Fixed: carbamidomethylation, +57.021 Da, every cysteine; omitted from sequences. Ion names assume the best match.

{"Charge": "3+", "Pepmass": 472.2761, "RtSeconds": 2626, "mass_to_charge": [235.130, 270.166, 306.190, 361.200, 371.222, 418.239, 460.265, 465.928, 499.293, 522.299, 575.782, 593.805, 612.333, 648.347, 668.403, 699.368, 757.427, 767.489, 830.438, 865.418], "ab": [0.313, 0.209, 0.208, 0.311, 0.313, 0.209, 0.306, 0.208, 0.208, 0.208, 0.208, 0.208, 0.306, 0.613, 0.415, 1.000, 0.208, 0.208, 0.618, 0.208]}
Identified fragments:
ion	m/z
y2 +WR	361.200
y3 +V	460.265
y5 +ST	648.347
b6	668.403
b7 +V	767.489
b11-NH3^2	612.333
Matches:
  LREIVGVSTVWR: 90%
Mods: none | Monoisotopic mass: 1413.8092 Da | Matched intensity: 33% | Source protein: Acyl-coenzyme A thioesterase 9, mitochondrial (Acot9, Q9R0X4) | Position in protein: 43-54 | Organism: Mus musculus | Neutral mass: 1413.806 Da | Order not fixed by the main ion series: L1-G6, S8-T9, W11-R12

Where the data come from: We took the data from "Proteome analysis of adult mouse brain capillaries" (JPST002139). Species: Mus musculus. Sample details: time: adult. The protease used was trypsin. Instrument for these spectra: TripleTOF 5600.